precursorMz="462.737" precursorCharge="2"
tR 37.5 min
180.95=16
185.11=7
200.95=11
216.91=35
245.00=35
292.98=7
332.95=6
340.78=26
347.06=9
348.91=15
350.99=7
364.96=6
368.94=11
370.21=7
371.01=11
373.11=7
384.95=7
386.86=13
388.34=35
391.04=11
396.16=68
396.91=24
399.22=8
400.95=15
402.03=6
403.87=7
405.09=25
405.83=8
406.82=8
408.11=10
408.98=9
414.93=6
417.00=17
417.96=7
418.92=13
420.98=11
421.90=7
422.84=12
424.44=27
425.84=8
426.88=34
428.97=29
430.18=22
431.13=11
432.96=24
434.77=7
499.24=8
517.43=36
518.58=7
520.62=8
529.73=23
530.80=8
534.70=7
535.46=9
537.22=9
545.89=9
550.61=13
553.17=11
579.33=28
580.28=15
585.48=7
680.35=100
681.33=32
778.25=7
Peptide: DEYEKLK - confident
Calculated mass: 923.4600 Da
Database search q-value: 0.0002
From protein: Multifunctional protein ura1 (ura1, Q09794)
Precursor neutral mass: 923.459 Da
Order not shown by the fragments: D1-E2, K5-L6
Ion assignments: 216.91 a2, 245.00 b2, 340.78 y5^2+, 370.21 y3-H2O, 388.34 y3, 408.11 b3, 517.43 y4, 518.58 y4 iso1, 537.22 b4, 680.35 y5, 681.33 y5 iso1, 778.25 b6

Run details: Source species: Schizosaccharomyces pombe OY26. Conditions of this sample: strain: oy26; material: whole cell lysate; extract: in-gel digest with AspN. Protein cleavage by Asp-N. Setup: LTQ Orbitrap Elite, CID. Fragment tolerance: 0.5 m/z.